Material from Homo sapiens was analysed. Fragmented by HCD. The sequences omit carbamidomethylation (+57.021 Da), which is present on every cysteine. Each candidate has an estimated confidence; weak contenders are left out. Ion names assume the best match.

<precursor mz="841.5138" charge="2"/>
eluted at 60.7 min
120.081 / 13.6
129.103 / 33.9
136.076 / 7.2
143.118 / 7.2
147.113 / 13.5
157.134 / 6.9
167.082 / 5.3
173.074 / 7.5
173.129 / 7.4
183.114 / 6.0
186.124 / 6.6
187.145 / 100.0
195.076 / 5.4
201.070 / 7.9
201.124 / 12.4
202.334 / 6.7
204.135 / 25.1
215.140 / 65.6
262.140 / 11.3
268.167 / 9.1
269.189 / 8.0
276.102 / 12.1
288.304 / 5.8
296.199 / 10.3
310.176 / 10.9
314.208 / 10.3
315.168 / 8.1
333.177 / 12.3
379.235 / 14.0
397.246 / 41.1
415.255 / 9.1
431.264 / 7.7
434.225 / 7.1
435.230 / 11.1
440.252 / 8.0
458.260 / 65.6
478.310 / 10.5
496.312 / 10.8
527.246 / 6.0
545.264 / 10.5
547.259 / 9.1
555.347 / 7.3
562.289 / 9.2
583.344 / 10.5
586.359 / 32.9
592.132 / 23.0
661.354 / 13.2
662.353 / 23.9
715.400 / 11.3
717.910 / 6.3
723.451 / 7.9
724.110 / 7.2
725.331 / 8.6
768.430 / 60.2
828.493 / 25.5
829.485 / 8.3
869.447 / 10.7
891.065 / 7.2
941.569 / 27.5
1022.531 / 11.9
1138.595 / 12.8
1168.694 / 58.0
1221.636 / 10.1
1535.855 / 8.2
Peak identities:
| m/z | ion |
|---|---|
| 147.113 | y1 |
| 262.140 | y2 |
| 458.260 | y4 |
| 586.359 | y5 |
| 715.400 | y6 |
| 941.569 | y8 |
| 1168.694 | y11 |
| 215.140 | b2 |
| 314.208 | b3 |
| 415.255 | b4 |
| 129.103 | y1-H2O |
| 440.252 | y4-H2O |
| 296.199 | b3-H2O |
| 397.246 | b4-H2O |
| 496.312 | b5-H2O |
| 187.145 | a2 |
| 173.129 | internal VT-CO |
| 183.114 | internal VT-H2O |
| 201.124 | internal VT |
| 315.168 | internal TVGG |
Peptide matches:
  TIVTVGGLILEKPVDK, probability 99%
Formula: C77H136N18O23
Theoretical neutral mass: 1681.0026 Da
Precursor mass error: +6.2 ppm
Bond coverage: 10 of 15
Taxon: Homo sapiens
Observed mass: 1681.013 Da
Order not shown by the fragments: T1-I2, G6-L8, P13-V14
Apparently also in the isolation window: ALM(+15.99)QSLNMLVQTEGK, 2+, precursor 839.93. Ions: y2 204.135, y3 333.177, y4 434.225, b5 547.259, y6 661.354